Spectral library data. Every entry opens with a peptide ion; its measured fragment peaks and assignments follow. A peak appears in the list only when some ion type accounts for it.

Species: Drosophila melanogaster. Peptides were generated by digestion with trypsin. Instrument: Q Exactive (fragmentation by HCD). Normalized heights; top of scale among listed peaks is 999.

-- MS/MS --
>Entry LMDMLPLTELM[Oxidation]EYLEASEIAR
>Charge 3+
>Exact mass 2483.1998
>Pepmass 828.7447
Peak m/z	I	assignment
1376.702	79	y12-CH4SO+
1327.620	99	y11+
1263.622	172	y11-CH4SO+
1180.583	320	y10+
1051.542	337	y9+
1044.506	62	b9+
888.478	630	y8+
775.394	863	y7+
757.379	92	y7-H2O+
646.352	640	y6+
604.282	153	b5+
575.315	418	y5+
554.320	135	internal PLTEL
491.200	218	b4+
488.283	140	y4+
463.204	108	a4+
441.235	209	internal PLTE
440.149	66	internal M[Oxidation]EY
390.168	89	internal ELM[Oxidation]
378.115	211	internal MDM
372.157	63	internal ELM[Oxidation]-H2O
360.159	999	b3+
359.240	191	y3+
344.180	67	internal LTE
312.191	149	internal PLT
294.181	123	internal PLT-H2O
277.085	112	internal M[Oxidation]E
261.127	61	internal LM[Oxidation]
247.075	312	internal MD
246.156	175	y2+
245.131	200	b2+
243.134	91	internal EL
231.098	77	internal TE
219.080	90	internal MD-CO
217.137	339	a2+
215.139	84	internal LT
211.144	201	internal LP
197.129	73	internal LT-H2O
183.149	243	internal LP-CO
175.119	230	y1+
136.076	555	immonium Y
104.053	104	immonium M
102.055	89	immonium E
P(correct): 99%